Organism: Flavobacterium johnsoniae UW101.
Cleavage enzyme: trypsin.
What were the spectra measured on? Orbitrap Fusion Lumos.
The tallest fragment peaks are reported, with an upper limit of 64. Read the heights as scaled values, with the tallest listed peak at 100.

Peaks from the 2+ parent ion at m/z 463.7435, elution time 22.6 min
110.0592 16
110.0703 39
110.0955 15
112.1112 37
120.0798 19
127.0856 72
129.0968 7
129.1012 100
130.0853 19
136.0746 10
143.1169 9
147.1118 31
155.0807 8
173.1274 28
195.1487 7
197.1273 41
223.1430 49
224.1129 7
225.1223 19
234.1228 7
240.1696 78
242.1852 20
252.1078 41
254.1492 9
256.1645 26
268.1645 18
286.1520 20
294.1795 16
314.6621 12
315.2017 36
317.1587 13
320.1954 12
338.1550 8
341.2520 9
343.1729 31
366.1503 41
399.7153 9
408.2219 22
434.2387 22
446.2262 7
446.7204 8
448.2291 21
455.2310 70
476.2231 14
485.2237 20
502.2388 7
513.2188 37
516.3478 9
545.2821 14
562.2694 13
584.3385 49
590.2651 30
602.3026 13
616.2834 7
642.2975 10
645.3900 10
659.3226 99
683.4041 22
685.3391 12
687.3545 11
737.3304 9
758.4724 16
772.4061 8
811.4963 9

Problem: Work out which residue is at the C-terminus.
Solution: K (lysine).

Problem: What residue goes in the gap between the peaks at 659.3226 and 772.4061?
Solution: Observed difference: 113.0835. Matching residue: leucine or isoleucine (L/I). Residue mass: 113.0841.

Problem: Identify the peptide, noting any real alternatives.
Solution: [+26.0157]-QLGGHNFK, probability 0.85; else none of these, probability 0.15

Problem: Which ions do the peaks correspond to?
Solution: {"110.0703": "immonium H", "120.0798": "immonium F", "127.0856": "a1", "129.1012": "y1-H2O", "130.0853": "y1-NH3", "147.1118": "y1", "155.0807": "b1", "240.1696": "a2", "252.1078": "internal GGH", "268.1645": "b2", "294.1795": "y2", "317.1587": "b6²⁺", "366.1503": "internal GGHN", "408.2219": "y3", "455.2310": "prec-NH3²⁺", "502.2388": "b5-NH3", "545.2821": "y4", "602.3026": "y5", "616.2834": "b6-NH3", "642.2975": "y6-NH3", "659.3226": "y6", "772.4061": "y7"}

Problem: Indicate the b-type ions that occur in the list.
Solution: b1, b2 and b6.

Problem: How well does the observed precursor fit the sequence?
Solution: The calculated m/z comes out at 463.7458, for an error of -4.9 ppm.